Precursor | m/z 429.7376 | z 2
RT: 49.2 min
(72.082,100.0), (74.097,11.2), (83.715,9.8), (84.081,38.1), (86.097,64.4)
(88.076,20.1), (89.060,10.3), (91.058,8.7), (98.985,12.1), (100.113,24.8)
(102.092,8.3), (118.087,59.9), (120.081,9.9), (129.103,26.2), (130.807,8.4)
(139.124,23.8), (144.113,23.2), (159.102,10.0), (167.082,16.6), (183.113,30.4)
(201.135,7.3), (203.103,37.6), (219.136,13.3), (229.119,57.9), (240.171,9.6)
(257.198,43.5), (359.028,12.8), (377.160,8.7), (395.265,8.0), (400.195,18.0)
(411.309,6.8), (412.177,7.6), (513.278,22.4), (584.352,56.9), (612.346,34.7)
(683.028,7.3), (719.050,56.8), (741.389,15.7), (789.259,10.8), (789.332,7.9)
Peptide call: AGDRLVEV
ID confidence: 0.85
Not ruled out: QDRIVEV (0.10)
More than one sequence is compatible with the scan.
Modified residues: none
Molecular formula: C36H63N11O13
Theoretical neutral mass: 857.4607 Da
Share of listed intensity explained: 45%
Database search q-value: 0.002
Precursor neutral mass: 857.461 Da
Residues whose order the peaks leave open: A1-R4
Peak assignments for the leading candidate:
mz,ion
72.082,imm(V)
86.097,imm(L/I)
118.087,y1
229.119,y2-H2O
584.352,a6
612.346,b6
513.278,b5
400.195,b4
741.389,b7

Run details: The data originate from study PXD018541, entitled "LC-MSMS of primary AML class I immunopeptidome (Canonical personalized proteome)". organism=Homo sapiens. Experimental condition: material: leukemic blasts; clinical group: acute myeloid leukemia; extract: MHC class I peptides. The peptides under study were measured in the absence of a protease digestion step. The instrument was Q Exactive HF.